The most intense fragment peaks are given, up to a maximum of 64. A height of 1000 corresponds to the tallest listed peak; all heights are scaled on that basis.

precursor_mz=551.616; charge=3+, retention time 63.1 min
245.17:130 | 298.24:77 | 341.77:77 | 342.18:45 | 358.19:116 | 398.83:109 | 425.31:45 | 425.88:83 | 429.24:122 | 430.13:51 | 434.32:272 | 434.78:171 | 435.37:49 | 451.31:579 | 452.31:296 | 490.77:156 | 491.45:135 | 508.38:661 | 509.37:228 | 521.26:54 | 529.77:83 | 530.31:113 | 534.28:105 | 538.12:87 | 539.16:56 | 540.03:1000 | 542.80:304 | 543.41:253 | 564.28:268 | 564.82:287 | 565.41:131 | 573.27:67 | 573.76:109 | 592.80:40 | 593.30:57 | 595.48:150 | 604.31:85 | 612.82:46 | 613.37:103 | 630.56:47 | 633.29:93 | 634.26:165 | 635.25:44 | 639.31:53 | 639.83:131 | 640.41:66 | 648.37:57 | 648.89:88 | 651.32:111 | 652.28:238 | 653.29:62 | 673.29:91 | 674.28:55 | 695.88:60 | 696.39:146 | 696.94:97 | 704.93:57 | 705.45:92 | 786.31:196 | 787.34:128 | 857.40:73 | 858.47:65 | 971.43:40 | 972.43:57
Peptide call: DELADEIANSSGK[+304.2071] - high, 99%
Modifications: a TMTpro tag on K13; Chemical formula: C62[13C]7H114N16[15N]2O28; Theoretical neutral mass: 1651.8225 Da; Explained intensity: 43%; Cleavages seen: 10 of 12; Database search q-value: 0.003; Organism: Homo sapiens; Precursor neutral mass: 1651.826 Da
Explained peaks: 451.31 y1 | 508.38 y2 | 595.48 y3 | 298.24 y3^2 | 341.77 y4^2 | 398.83 y5^2 | 490.77 y7^2 | 612.82 y9^2 | 648.37 y10^2 | 704.93 y11^2 | 245.17 b2 | 358.19 b3 | 429.24 b4 | 673.29 b6 | 786.31 b7 | 857.40 b8 | 971.43 b9 | 529.77 b10^2 | 573.27 b11^2 | 425.31 y6-H2O^2 | 695.88 y11-H2O^2 | 564.28 b11-H2O^2 | 592.80 b12-H2O^2 | 434.32 y6^2 or y1-NH3 | 509.37 y2 M+1 | 787.34 b7 M+1

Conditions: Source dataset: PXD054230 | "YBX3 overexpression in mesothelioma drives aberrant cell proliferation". The sample was obtained from Homo sapiens. Conditions of this sample: material: cultured cells; mixed conditions: mesothelioma patient-derived cell lines 7T, 8T, 13T and healthy primary control cells. Digestion was done with trypsin. Setup: Orbitrap Fusion Lumos, CID. Fragment tolerance: 0.5 m/z.